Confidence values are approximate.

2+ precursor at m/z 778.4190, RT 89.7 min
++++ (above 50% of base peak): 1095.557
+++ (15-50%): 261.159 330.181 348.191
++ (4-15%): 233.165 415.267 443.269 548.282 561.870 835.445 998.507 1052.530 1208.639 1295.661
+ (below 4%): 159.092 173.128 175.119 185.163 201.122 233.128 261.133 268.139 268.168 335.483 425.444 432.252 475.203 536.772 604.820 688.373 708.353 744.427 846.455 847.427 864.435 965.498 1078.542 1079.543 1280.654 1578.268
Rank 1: IFSIPYFQQTGVR (99%)
Mods: none; Chemical formula: C74H110N18O19; Calculated mass: 1554.8195 Da; Precursor error: +2.6 ppm; Matched intensity: 82%; Bond coverage: 8 of 12; Order taken from the database: I1-F2, T10-V12
Peak identities: 173.128 SI-CO internal, 175.119 y1, 201.122 SI internal, 233.165 a2, 261.159 b2, 330.181 b3-H2O, 348.191 b3, 432.252 y4, 443.269 b4-H2O, 548.282 y9++, 604.820 y10++, 688.373 y6, 835.445 y7, 998.507 y8, 1078.542 y9-NH3, 1095.557 y9, 1208.639 y10, 1295.661 y11

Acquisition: Organism of origin: Homo sapiens. Conditions of this sample: strain: NB4; material: cells; medium: RPMI-1640; method: label-free nanoLC-MS/MS, Q Exactive, Top10 HCD. Fragmentation by HCD.